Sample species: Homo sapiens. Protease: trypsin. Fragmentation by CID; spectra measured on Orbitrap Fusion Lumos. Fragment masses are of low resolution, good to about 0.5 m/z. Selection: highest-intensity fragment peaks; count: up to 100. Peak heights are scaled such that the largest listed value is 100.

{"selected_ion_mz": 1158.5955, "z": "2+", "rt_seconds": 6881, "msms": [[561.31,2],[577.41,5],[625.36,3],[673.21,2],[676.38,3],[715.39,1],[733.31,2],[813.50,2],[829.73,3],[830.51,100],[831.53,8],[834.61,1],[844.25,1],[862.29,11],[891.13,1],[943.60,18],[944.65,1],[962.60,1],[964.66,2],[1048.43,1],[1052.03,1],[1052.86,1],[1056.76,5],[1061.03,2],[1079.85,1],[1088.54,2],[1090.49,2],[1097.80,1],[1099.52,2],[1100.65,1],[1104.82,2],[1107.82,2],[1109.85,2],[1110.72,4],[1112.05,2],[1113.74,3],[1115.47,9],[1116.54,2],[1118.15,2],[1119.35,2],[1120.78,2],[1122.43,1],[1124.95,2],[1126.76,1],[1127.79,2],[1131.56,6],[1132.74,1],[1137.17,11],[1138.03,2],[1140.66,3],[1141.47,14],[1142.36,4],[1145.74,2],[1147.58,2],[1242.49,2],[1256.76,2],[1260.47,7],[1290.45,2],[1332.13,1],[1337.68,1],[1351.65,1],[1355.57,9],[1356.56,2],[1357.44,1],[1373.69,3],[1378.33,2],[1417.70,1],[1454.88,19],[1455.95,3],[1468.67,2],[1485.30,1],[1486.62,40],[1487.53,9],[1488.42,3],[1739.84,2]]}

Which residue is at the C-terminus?
Lysine, written K.

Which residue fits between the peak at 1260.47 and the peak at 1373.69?
That is a gap of 113.22, so it matches leucine or isoleucine (L/I) (residue mass 113.08).

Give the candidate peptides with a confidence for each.
[Acetyl]-M[Oxidation]EELDGEPTVTLIPGVNSK[TMT6plex]
Match probability: 0.99

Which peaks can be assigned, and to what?
577.41 y3; 813.50 y6-17; 830.51 y6; 831.53 y6 13C; 862.29 b7; 943.60 y7; 944.65 y7 13C; 1056.76 y8; 1131.56 a10; 1140.66 y9-17; 1141.47 b10-18; 1142.36 b10-18 13C; 1242.49 b11-18; 1260.47 b11; 1355.57 b12-18; 1356.56 b12-18 13C; 1373.69 b12; 1454.88 y12; 1455.95 y12 13C; 1468.67 b13-18; 1486.62 b13; 1487.53 b13 13C; 1739.84 b16

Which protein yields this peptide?
Nuclear pore complex protein Nup85 (NUP85, Q9BW27), residues 1 to 19.

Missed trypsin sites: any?
None present.

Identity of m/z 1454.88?
The identity of the m/z 1454.88 peak is y12: the last 12 residues (PTVTLIPGVNSK), charge 1+.